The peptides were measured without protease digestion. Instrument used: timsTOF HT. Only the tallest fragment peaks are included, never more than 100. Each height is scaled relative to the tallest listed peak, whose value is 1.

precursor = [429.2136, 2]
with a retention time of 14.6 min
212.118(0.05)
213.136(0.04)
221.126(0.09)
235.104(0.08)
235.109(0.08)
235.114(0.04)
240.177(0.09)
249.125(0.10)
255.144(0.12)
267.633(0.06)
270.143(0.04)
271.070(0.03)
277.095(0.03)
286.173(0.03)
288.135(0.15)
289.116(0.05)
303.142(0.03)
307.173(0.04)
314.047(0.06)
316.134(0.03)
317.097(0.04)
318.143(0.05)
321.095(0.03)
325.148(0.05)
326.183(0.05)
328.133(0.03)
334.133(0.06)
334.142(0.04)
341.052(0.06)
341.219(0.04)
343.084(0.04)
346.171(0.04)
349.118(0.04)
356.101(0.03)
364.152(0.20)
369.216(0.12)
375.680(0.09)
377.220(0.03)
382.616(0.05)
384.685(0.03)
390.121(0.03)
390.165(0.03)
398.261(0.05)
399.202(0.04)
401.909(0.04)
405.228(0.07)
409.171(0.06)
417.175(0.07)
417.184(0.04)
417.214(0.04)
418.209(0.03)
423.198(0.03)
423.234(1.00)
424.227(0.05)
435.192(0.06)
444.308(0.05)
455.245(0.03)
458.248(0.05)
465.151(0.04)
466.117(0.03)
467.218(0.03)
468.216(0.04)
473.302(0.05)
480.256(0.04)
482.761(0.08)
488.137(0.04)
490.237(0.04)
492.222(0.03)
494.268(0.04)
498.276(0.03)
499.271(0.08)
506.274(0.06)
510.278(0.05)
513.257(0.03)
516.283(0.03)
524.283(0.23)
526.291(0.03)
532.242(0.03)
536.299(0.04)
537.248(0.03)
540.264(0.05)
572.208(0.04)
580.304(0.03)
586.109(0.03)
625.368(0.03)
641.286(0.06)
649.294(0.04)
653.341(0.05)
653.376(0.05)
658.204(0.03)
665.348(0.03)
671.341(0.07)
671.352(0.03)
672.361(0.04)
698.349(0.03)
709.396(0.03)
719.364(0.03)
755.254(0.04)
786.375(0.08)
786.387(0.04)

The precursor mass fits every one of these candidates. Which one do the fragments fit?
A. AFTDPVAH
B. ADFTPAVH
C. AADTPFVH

Which one? B, ADFTPAVH. b and y ions matched in the spectrum: 6 for A, 10 for B and 3 for C.

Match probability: 0.99
Fragment annotation: 423.234 y4, 524.283 y5, 364.152 internal DFT, 369.216 internal TPAV, 255.144 y2, 786.375 y7, 405.228 y4-H2O, 417.175 b4-H2O, 435.192 b4, 506.274 y5-H2O, 326.183 y3, 653.341 y6-H2O, 212.118 y4++, 334.142 b3, 417.214 internal FTPA, 270.143 internal TPA, 384.685 y7-H2O++, 532.242 b5, 671.352 y6, 316.134 b3-H2O